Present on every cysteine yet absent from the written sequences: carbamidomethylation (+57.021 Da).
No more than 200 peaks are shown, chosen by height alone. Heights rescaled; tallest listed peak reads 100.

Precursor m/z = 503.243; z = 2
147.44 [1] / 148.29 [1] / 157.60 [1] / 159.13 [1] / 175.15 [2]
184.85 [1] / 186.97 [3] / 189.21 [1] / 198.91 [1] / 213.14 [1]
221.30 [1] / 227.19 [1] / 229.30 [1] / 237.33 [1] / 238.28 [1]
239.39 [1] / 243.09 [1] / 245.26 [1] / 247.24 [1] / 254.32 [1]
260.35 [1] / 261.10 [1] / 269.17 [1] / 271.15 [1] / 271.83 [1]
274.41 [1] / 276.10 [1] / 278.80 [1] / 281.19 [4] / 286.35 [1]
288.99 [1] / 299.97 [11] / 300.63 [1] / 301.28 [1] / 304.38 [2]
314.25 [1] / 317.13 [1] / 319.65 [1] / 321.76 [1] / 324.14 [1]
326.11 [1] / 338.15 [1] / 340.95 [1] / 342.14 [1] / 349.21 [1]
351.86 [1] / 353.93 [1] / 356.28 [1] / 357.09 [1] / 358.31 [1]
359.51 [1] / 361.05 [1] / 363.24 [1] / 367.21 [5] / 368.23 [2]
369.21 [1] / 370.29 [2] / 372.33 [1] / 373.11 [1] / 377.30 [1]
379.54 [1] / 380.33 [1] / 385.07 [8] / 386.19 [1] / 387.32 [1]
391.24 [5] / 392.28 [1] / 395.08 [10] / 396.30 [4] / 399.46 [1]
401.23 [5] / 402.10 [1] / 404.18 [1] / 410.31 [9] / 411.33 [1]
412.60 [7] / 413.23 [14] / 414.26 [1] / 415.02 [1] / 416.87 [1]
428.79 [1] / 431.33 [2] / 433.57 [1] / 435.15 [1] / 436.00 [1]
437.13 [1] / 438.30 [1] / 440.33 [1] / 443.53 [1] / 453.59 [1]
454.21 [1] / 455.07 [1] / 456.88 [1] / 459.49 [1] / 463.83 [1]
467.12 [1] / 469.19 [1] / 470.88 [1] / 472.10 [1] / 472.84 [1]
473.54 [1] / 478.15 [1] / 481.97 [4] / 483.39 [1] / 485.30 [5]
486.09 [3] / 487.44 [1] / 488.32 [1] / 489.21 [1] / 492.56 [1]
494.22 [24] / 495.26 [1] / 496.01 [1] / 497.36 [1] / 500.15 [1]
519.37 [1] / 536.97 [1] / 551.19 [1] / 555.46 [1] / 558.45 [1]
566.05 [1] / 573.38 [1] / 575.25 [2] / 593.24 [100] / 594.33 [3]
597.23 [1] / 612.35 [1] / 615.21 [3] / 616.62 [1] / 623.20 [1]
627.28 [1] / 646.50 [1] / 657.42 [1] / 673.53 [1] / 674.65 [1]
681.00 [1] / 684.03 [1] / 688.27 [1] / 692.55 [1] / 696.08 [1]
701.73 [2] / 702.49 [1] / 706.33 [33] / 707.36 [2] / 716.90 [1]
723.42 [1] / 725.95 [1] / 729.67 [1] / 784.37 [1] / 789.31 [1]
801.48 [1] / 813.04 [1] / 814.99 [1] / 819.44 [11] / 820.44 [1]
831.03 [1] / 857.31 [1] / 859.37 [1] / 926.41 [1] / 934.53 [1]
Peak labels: 391.24 is y(3) +SER, 593.24 is y(5) +SD, 706.33 is y(6) +L, 819.44 is y(7) +L, 410.31 is y(7)(2+), 186.97 is b(2) +AD, 299.97 is b(3) +L, 413.23 is b(4) +L, 615.21 is b(6) +SD, 401.23 is y(7)-H2O(2+), 395.08 is b(4)-H2O, 494.22 is p-H2O(2+), 392.28 is y(3) iso1, 414.26 is b(4) iso1, 594.33 is y(5) iso1, 707.36 is y(6) iso1, 820.44 is y(7) iso1
Peptide call: ADLLSDSER
Confidence: 99%
Mods: none; Formula: C40H68N12O18; Share of listed intensity explained: 71%; Cleavages seen: 4 of 8; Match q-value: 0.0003; Source protein: ATP synthase (Os02g0131300, A3A2T4); Position in protein: 94-102; Measured neutral mass: 1004.471 Da; Order not fixed by the main ion series: A1-D2, S5-D6, S7-R9

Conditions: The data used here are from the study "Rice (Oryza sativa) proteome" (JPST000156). Sample from Oryza sativa. The digest was prepared with trypsin. Source instrument: LTQ Orbitrap. Fragment masses are of low resolution, good to about 0.5 m/z.